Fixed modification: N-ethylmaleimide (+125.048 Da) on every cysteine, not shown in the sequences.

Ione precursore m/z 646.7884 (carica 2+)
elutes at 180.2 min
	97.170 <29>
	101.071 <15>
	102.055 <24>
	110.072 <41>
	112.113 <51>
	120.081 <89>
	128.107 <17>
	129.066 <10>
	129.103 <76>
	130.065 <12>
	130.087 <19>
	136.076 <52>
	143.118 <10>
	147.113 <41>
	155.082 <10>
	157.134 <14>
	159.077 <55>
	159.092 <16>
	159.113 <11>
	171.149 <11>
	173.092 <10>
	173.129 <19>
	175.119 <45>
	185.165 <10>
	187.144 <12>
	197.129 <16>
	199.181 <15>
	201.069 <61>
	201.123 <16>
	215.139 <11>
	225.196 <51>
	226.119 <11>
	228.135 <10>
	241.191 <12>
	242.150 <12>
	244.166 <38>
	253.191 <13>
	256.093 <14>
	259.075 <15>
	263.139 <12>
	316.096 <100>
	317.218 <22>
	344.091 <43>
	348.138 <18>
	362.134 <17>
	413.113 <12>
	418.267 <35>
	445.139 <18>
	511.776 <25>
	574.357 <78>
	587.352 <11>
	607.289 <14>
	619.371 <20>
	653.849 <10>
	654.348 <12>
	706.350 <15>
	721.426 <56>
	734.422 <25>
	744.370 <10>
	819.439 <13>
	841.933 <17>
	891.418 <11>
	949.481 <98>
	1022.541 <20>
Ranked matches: {"DCCFGVTGLK": 0.99}
Theoretical neutral mass: 1291.5577 Da
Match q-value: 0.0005
Protein match: Dynein heavy chain, cytoplasmic (Dhc64C, P37276)
Position in protein: 4546-4555
Protein's organism: Drosophila melanogaster
Stretches of unproven order: D1-C2, G5-V6, G8-L9
Identified fragments:
	97.170 <29> [?]
	101.071 <15> [?]
	102.055 <24> [?]
	110.072 <41> [?]
	112.113 <51> [?]
	120.081 <89> [immonium F]
	128.107 <17> [?]
	129.066 <10> [?]
	129.103 <76> [y1-H2O+]
	130.065 <12> [?]
	130.087 <19> [y1-NH3+]
	136.076 <52> [?]
	143.118 <10> [?]
	147.113 <41> [y1+]
	155.082 <10> [?]
	157.134 <14> [?]
	159.077 <55> [?]
	159.092 <16> [?]
	159.113 <11> [?]
	171.149 <11> [?]
	173.092 <10> [?]
	173.129 <19> [?]
	175.119 <45> [?]
	185.165 <10> [?]
	187.144 <12> [?]
	197.129 <16> [?]
	199.181 <15> [?]
	201.069 <61> [?]
	201.123 <16> [?]
	215.139 <11> [?]
	225.196 <51> [?]
	226.119 <11> [?]
	228.135 <10> [?]
	241.191 <12> [?]
	242.150 <12> [?]
	244.166 <38> [?]
	253.191 <13> [?]
	256.093 <14> [?]
	259.075 <15> [?]
	263.139 <12> [?]
	316.096 <100> [a2+]
	317.218 <22> [y3+]
	344.091 <43> [b2+]
	348.138 <18> [?]
	362.134 <17> [?]
	413.113 <12> [?]
	418.267 <35> [y4+]
	445.139 <18> [?]
	511.776 <25> [?]
	574.357 <78> [y6+]
	587.352 <11> [?]
	607.289 <14> [?]
	619.371 <20> [?]
	653.849 <10> [?]
	654.348 <12> [?]
	706.350 <15> [?]
	721.426 <56> [y7+]
	734.422 <25> [?]
	744.370 <10> [?]
	819.439 <13> [?]
	841.933 <17> [?]
	891.418 <11> [?]
	949.481 <98> [y8+]
	1022.541 <20> [?]

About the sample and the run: The sample was obtained from Drosophila melanogaster. Recorded for this sample: strain: S2R+; material: cells; genotype: control knockdown (lacZ dsRNA). Protein cleavage by trypsin. Acquired on Q Exactive Plus with HCD.